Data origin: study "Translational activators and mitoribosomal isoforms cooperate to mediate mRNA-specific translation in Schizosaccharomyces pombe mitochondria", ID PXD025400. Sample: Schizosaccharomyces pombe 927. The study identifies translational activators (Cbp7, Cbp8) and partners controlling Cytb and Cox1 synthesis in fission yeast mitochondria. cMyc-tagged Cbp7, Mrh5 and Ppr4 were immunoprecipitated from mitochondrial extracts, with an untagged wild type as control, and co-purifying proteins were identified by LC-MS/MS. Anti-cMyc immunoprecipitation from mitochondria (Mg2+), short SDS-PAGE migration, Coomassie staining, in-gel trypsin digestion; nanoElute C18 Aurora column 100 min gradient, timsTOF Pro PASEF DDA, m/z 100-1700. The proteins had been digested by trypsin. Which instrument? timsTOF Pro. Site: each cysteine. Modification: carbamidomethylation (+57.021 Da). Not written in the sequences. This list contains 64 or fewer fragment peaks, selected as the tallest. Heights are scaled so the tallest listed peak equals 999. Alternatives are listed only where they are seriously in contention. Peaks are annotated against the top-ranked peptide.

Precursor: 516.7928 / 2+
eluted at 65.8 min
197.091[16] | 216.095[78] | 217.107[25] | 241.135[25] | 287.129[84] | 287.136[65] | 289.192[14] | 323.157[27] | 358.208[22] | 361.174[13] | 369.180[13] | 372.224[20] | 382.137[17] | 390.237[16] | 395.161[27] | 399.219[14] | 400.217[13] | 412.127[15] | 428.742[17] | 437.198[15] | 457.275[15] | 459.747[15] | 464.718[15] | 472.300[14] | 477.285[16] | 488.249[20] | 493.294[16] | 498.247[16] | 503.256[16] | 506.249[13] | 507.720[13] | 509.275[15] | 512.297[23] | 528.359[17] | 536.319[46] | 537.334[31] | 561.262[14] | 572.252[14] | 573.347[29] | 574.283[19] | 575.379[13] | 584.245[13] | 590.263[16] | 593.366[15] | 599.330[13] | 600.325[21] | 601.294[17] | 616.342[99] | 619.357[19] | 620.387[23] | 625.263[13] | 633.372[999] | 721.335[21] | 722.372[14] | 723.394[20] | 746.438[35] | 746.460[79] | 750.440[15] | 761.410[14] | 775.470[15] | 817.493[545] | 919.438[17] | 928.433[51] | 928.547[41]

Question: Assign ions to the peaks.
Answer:
536.319 → y4
633.372 → y5 +P
746.460 → y6 +L
817.493 → y7 +A
216.095 → b2 +SQ
287.136 → b3 +A
400.217 → b4 +L
372.224 → y3-NH3
616.342 → y5-NH3

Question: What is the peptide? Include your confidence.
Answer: {"SQALPFITR": "99%"}

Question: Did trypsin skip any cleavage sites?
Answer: No missed cleavages.

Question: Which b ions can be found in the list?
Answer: b2, b3 and b4.